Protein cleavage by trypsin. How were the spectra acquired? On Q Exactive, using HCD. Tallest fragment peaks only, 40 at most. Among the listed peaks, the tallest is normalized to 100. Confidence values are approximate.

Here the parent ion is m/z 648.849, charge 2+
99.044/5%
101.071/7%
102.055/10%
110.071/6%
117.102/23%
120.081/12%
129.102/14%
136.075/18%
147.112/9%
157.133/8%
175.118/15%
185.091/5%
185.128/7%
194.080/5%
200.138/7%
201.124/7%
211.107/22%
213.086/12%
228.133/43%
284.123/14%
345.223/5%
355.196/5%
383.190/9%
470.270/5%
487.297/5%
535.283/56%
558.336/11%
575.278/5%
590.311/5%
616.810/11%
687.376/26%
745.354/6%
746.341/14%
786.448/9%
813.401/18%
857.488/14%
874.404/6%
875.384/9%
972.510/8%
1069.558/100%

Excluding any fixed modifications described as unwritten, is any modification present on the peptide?
The answer is no.

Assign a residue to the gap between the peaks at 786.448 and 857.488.
Observed 71.040, residue mass 71.037, matched to alanine (A).

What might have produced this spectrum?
{"VQPDAVEAAIQR": "very high"}

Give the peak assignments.
imm Q at 101.071 | imm E at 102.055 | internal AI-28 at 157.133 | y1 at 175.118 | internal PD-28 at 185.091 | internal AI at 185.128 | a2 at 200.138 | b2-17 at 211.107 | internal PD at 213.086 | b2 at 228.133 | internal PDA at 284.123 | internal PDAV at 383.190 | y4-17 at 470.270 | y4 at 487.297 | y10^2+ at 535.283 | y5 at 558.336 | y11-18^2+ at 590.311 | y6 at 687.376 | y7 at 786.448 | y8 at 857.488 | y9 at 972.510 | y10 at 1069.558